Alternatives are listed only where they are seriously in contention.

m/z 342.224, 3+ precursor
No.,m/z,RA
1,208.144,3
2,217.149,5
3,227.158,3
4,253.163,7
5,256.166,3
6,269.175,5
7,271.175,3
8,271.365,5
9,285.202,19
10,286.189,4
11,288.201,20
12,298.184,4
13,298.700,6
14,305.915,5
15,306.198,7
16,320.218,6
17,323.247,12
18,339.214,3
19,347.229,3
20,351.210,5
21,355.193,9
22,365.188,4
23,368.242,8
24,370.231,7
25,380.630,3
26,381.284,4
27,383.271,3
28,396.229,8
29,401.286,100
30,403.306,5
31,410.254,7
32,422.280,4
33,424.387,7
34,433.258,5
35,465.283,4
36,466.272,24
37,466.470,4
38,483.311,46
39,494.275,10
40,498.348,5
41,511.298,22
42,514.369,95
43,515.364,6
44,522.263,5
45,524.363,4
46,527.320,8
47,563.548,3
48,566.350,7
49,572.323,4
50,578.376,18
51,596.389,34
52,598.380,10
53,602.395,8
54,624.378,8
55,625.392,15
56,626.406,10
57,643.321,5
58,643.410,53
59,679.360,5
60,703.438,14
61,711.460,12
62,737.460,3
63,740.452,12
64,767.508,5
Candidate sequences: {"RKPELILR": "almost certain"}
Molecular formula: C46H85N15O11
Intensity explained: 48%
Observed mass: 1023.650 Da
Marked peaks: 271.175 y2-NH3, 285.202 b2, 288.201 y2, 355.193 internal KPE, 383.271 y3-H2O, 401.286 y3, 494.275 b4-NH3, 511.298 b4, 514.369 y4, 566.350 internal PELIL, 624.378 b5, 625.392 y5-H2O, 643.410 y5, 737.460 b6

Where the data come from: Source species: Homo sapiens. Experimental condition: material: esophageal biopsy. enzyme=trypsin. Measurements were performed with timsTOF Pro 2 as the instrument.